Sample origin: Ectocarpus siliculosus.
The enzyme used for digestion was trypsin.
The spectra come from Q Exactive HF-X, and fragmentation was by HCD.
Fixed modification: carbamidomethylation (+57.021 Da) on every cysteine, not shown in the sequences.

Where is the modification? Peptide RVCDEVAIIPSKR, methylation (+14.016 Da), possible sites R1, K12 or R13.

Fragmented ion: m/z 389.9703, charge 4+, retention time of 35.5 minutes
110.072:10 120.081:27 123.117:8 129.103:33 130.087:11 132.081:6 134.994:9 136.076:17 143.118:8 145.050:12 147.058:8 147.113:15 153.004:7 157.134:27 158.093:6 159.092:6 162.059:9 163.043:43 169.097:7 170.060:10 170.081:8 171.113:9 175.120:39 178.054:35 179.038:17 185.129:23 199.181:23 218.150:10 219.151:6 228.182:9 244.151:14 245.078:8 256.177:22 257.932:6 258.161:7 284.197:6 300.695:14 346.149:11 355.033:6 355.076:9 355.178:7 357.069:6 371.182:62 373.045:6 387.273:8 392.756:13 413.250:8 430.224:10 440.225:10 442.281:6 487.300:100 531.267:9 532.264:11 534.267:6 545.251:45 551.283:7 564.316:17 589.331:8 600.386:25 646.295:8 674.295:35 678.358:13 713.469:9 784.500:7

Checked against y4 at 487.300, b4 at 545.251 and b5 at 674.295: R1 fits, no fit for K12. The observation of y1 at 175.120, y4 at 487.300 and b4 at 545.251 is consistent with R1 and inconsistent with R13. R1 is the site: R[Methyl]VCDEVAIIPSKR.

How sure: confident, 99%
What each peak is:
y1: 175.120
y4: 487.300
y4++: 244.151
y5: 600.386
y5++: 300.695
y6: 713.469
y7: 784.500
y7++: 392.756
b3: 430.224
b4: 545.251
b5: 674.295
y1-NH3: 158.093
a5: 646.295
int VAI: 284.197